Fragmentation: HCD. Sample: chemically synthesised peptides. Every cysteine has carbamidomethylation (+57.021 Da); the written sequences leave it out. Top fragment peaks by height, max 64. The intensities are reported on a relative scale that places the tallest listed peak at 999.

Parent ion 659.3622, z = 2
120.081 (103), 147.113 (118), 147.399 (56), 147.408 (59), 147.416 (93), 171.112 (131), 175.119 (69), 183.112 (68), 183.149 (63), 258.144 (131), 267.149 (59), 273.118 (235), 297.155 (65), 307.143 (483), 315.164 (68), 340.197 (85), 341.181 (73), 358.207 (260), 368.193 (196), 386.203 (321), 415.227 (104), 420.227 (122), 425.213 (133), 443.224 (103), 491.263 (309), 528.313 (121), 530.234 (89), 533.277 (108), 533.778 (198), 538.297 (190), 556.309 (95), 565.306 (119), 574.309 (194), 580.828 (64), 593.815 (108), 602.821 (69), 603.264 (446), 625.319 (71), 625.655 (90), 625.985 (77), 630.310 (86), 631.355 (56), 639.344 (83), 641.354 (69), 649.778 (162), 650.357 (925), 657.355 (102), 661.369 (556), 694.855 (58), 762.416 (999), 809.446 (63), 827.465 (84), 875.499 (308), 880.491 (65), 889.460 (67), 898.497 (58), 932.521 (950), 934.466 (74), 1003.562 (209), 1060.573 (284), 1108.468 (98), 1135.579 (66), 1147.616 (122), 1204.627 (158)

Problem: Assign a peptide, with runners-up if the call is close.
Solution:
#1 LGSGAGLTGLAICK, 99%

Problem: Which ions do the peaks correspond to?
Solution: 147.113 [y(1)], 307.143 [y(2)], 420.227 [y(3)], 491.263 [y(4)], 661.369 [y(6)], 762.416 [y(7)], 875.499 [y(8)], 932.521 [y(9)], 1003.562 [y(10)], 1060.573 [y(11)], 1147.616 [y(12)], 574.309 [y(12)^2+], 1204.627 [y(13)], 602.821 [y(13)^2+], 171.112 [b(2)], 258.144 [b(3)], 315.164 [b(4)], 386.203 [b(5)], 443.224 [b(6)], 556.309 [b(7)], 657.355 [b(8)], 827.465 [b(10)], 898.497 [b(11)], 565.306 [y(12)-H2O^2+], 593.815 [y(13)-H2O^2+], 297.155 [b(4)-H2O], 368.193 [b(5)-H2O], 425.213 [b(6)-H2O], 538.297 [b(7)-H2O], 639.344 [b(8)-H2O], 809.446 [b(10)-H2O], 880.491 [b(11)-H2O], 358.207 [a(5)], 415.227 [a(6)], 528.313 [a(7)], 650.357 [parent-H2O^2+], 273.118 [internal GSGA]

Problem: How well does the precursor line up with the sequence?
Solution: The computed m/z is 659.3634; the error is therefore -1.8 ppm.